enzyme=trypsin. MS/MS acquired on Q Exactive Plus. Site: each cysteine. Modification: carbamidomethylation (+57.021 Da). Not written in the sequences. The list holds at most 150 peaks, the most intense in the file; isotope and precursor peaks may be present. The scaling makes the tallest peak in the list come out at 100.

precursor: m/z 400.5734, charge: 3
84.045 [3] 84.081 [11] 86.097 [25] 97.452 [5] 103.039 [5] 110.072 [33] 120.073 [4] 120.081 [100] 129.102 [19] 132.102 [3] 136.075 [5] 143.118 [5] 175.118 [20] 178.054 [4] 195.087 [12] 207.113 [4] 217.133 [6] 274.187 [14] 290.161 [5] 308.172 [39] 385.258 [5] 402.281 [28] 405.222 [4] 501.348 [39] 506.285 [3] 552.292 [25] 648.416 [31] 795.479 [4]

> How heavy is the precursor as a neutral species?
Applying (m/z − 1.00728) × 3 yields 1198.698 Da.

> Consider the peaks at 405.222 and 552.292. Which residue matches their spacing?
The match is phenylalanine (F): gap 147.070, residue mass 147.068.

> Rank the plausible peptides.
1. HGIPFFVKVR - almost certain, 99%

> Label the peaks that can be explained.
175.118: y1
274.187: y2
402.281: y3
501.348: y4
648.416: y5
795.479: y6
195.087: b2
308.172: b3
405.222: b4
552.292: b5
385.258: y3-17
290.161: b3-18
84.081: imm K-17
86.097: imm L/I
110.072: imm H
120.081: imm F

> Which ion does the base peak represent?
The identity of the m/z 120.081 peak is imm F: the immonium ion of phenylalanine.

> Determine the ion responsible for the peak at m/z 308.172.
That's b3 at m/z 308.172, in other words the first 3 residues (HGI), charge 1+.